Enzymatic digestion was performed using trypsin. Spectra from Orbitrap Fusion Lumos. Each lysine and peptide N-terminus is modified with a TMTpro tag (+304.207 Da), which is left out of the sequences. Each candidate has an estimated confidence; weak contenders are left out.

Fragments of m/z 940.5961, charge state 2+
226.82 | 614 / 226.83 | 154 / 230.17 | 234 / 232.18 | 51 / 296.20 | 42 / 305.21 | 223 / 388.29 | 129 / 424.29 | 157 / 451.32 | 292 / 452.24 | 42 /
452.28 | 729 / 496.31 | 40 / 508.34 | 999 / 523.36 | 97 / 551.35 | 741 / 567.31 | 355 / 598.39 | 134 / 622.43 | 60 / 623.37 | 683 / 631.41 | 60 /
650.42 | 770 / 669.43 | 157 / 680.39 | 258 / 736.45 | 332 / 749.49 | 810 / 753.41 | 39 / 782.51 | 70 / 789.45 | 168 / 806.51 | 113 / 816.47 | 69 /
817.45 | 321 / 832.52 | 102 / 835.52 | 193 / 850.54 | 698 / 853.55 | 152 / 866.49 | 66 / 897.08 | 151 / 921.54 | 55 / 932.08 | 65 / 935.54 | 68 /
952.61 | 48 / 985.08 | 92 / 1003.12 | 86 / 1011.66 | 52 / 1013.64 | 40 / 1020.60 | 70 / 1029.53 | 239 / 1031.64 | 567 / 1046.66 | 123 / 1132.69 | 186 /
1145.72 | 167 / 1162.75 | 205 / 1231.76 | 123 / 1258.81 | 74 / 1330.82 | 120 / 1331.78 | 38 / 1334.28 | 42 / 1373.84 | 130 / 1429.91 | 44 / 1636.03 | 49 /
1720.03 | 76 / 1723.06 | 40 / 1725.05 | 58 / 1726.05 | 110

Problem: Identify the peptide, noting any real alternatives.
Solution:
* FVVVTPVVLNGK | 99%

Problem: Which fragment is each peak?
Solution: 296.20 internal PVV; 305.21 whole tag; 424.29 a1; 451.32 y1; 452.28 b1; 508.34 y2; 523.36 a2; 551.35 b2; 622.43 a3; 650.42 b3; 749.49 b4; 832.52 b5-H2O; 850.54 b5; 932.08 precursor-NH3++; 1013.64 y7-NH3; 1046.66 b7; 1145.72 b8; 1258.81 b9

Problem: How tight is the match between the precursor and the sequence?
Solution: -0.8 ppm, based on a calculated m/z of 940.5969.

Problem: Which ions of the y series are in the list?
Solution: y1 and y2.

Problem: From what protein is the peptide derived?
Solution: PilZ domain-containing protein (Bd2524, Q6MK86), residues 133 to 144.